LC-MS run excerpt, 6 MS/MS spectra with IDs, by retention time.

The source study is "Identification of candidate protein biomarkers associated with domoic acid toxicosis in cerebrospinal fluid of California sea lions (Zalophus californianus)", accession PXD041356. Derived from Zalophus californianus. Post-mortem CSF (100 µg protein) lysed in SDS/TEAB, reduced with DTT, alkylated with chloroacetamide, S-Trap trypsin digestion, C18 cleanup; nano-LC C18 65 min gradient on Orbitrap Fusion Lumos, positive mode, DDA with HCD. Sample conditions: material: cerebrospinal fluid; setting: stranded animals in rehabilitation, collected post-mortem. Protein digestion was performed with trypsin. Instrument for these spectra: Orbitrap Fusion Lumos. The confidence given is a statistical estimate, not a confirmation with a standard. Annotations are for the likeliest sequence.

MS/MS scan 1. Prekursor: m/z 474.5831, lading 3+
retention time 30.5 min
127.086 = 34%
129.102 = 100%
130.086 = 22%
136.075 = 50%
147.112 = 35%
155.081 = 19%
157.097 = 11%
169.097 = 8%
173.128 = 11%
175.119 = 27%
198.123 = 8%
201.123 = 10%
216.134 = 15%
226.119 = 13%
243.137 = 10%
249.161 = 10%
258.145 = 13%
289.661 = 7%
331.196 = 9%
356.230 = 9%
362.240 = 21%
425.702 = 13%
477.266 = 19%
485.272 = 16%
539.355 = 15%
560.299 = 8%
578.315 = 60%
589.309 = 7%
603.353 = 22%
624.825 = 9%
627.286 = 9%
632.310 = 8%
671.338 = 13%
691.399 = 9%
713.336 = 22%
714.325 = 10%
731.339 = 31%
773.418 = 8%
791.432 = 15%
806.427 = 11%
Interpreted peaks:
  147.112 y1
  362.240 y3
  477.266 y4
  578.315 y5
  289.661 y5²⁺
  691.399 y6
  806.427 y7
  356.230 b3
  485.272 b4
  243.137 b4²⁺
  731.339 b6
  129.102 y1-H2O
  130.086 y1-NH3
  560.299 y5-H2O
  226.119 b2-NH3
  198.123 int(SK-H2O)
  216.134 int(SK)
ID: NKLEMDITDSKK (confidence 0.99)
Cleavages seen: 8 of 11
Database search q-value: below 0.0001

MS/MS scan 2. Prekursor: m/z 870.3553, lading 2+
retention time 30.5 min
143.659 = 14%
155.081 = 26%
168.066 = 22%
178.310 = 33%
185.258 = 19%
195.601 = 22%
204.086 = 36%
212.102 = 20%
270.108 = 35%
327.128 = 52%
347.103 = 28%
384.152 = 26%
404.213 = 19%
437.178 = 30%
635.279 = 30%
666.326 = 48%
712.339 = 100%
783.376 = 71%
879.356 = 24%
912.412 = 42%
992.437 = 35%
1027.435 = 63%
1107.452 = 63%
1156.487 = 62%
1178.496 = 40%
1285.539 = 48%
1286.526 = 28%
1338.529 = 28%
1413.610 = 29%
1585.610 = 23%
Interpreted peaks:
  404.213 y4
  635.279 y6
  879.356 y8
  992.437 y9
  1107.452 y10
  1178.496 y11
  1338.529 y12
  384.152 b4-H2O
  347.103 int(C[Carbamidomethyl]AD)
ID: ESGQC[Carbamidomethyl]ADIDEC[Carbamidomethyl]AGAEK (confidence 0.90)
Cleavages seen: 7 of 15
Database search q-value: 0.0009

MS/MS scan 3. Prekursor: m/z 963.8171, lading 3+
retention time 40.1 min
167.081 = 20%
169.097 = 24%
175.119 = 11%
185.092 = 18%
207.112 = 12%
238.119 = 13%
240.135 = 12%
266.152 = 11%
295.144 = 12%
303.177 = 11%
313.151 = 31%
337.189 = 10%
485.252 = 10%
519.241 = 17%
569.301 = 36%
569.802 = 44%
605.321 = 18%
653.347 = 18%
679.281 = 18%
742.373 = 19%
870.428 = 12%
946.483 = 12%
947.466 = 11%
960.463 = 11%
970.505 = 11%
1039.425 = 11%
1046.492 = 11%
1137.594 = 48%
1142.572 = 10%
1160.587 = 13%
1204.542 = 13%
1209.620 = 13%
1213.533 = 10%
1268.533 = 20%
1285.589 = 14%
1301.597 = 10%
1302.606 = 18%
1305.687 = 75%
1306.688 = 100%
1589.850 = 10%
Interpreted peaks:
  605.321 y5
  742.373 y6
  870.428 y7
  485.252 y8²⁺
  1137.594 y10
  569.301 y10²⁺
  1305.687 y12
  653.347 y12²⁺
  1301.597 b14
  240.135 b2-NH3
  1213.533 b13-NH3
  266.152 int(PAP)
  337.189 int(PAPA)
  569.802 y10²⁺ isotope
  1306.688 y12 isotope
ID: QKGDTPASTTAGDAPSVPAPAVQHEESIK (confidence 0.90)
Cleavages seen: 7 of 28
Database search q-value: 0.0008

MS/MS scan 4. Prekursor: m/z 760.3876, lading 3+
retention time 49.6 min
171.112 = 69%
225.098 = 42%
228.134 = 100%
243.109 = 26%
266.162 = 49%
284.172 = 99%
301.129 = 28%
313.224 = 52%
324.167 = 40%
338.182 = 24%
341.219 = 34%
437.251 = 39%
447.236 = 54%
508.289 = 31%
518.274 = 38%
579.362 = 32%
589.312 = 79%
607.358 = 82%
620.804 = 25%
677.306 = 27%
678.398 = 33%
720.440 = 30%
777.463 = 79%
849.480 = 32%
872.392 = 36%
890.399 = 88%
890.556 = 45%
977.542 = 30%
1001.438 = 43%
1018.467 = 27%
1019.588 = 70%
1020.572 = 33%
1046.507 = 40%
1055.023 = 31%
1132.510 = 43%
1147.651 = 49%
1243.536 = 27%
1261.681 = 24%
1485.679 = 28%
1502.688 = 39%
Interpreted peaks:
  284.172 y2
  447.236 y3
  518.274 y4
  589.312 y5
  890.399 y8
  1018.467 y9
  1132.510 y10
  1502.688 y13
  1055.023 y19²⁺
  171.112 b2
  228.134 b3
  341.219 b4
  678.398 b7
  777.463 b8
  890.556 b9
  1019.588 b10
  1147.651 b11
  1261.681 b12
  266.162 y2-H2O
  872.392 y8-H2O
  1001.438 y9-NH3
  1243.536 y11-NH3
  1485.679 y13-NH3
  1046.507 y19-NH3²⁺
  313.224 a4
  225.098 int(SH)
  243.109 int(QN)
  301.129 int(YH)
  324.167 int(SHV)
  338.182 int(ISH)
  437.251 int(ISHV)
ID: AVGLISHVLEQNQEGDAAYHK (confidence 0.99)
Cleavages seen: 14 of 20
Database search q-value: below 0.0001

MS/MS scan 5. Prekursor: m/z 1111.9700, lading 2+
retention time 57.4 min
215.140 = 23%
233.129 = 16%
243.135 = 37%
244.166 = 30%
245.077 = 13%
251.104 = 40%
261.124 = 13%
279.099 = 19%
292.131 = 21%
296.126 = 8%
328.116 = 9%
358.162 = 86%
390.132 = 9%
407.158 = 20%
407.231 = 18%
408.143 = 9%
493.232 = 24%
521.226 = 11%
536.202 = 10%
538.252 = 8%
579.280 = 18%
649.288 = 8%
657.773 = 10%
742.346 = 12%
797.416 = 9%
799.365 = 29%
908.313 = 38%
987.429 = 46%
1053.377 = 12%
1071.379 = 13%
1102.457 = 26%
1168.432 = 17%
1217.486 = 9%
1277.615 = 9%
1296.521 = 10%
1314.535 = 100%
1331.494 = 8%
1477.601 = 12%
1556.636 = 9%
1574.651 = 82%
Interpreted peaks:
  244.166 y2
  407.231 y3
  579.280 y5
  742.346 y6
  799.365 y7
  987.429 y9
  1102.457 y10
  1217.486 y11
  1314.535 y12
  657.773 y12²⁺
  1477.601 y13
  1574.651 y14
  243.135 b2
  358.162 b3
  521.226 b4
  649.288 b5
  1296.521 y12-H2O
  1556.636 y14-H2O
  215.140 a2
  493.232 a4
  233.129 int(PY-CO)
  245.077 int(ED)
  251.104 int(DY-CO)
  261.124 int(PY)
  279.099 int(DY)
  292.131 int(YQ)
  328.116 int(PDD)
  390.132 int(EDY-H2O)
  407.158 int(DYQ)
  408.143 int(EDY)
  536.202 int(EDYQ)
ID: IEDYQPYPDDGMGYGDYPK (confidence 0.99)
Cleavages seen: 14 of 18
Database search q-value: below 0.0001

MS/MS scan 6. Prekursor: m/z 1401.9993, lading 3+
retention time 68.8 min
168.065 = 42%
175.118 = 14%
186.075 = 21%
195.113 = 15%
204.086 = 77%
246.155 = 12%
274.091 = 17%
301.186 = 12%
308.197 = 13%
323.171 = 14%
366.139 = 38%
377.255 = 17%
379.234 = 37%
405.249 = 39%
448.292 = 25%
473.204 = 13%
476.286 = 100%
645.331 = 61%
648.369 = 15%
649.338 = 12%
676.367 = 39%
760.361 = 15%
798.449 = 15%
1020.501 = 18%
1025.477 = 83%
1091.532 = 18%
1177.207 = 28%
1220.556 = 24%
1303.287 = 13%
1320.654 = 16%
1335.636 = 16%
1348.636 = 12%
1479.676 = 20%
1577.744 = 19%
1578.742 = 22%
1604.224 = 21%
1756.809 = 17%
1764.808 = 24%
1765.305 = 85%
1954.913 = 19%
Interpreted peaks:
  175.118 y1
  246.155 y2
  645.331 y6
  323.171 y6²⁺
  760.361 y7
  1020.501 y9
  1091.532 y10
  1320.654 y12
  1577.744 y14
  1025.477 y18²⁺
  1764.808 y32²⁺
  676.367 b7
  648.369 a7
  308.197 int(PPL)
  379.234 int(PPLA)
  405.249 int(PPPL)
  473.204 int(PPYD)
  476.286 int(PPPLA)
  1578.742 y14 isotope
  1765.305 y32²⁺ isotope
ID: EAPPPLAPPQPAASPTEEDKMPPYDEQTQAFIDAAQEAR (confidence 0.90)
Cleavages seen: 10 of 38
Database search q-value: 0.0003